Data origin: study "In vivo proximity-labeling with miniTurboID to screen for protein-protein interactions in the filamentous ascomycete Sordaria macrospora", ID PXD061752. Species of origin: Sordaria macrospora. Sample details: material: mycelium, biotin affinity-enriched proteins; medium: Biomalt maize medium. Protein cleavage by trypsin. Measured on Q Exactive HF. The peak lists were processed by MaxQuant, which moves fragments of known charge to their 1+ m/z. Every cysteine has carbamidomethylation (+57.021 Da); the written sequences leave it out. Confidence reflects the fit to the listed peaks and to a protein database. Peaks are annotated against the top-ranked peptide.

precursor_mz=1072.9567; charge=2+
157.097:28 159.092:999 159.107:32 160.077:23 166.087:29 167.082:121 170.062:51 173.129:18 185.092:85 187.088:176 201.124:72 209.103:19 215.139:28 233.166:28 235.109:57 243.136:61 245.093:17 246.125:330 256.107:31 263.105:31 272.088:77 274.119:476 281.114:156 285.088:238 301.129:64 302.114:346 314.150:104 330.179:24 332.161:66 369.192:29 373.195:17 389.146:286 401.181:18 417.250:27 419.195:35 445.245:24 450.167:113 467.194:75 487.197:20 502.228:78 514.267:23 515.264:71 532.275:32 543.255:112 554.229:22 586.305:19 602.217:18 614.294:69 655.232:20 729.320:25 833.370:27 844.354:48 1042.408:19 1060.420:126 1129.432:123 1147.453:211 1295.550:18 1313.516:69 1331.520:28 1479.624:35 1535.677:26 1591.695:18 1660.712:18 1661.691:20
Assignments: 166.087 y1 | 281.114 y2 | 467.194 y3 | 554.229 y4 | 243.136 b2 | 543.255 b4 | 614.294 b5 | 729.320 b6 | 844.354 b7 | 1060.420 b9 | 1147.453 b10 | 1331.520 b12 | 1591.695 b14 | 263.105 y2-H2O | 1042.408 b9-H2O | 1129.432 b10-H2O | 1313.516 b12-H2O | 1660.712 b15-H2O | 215.139 a2 | 515.264 a4 | 314.150 int. PSF-H2O | 332.161 int. PSF | 389.146 int. SWD | 419.195 int. SPSF | 445.245 int. PSFL | 487.197 int. YHAD | 502.228 int. LSWD | 532.275 int. PSFLS | 159.092 imm W
Plausible peptides: {"IEYHADDTDSPSFLSWDF": 0.99}
Theoretical neutral mass: 2143.9011 Da
Explained intensity: 52%
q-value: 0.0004
Protein match: Biotin carboxylase (SMACR_09567, A0A8S8ZG96)
Location: 1112-1129
Species: Sordaria macrospora
Order not shown by the fragments: I1-E2, Y3-H4, T8-D9, P11-S12, F13-L14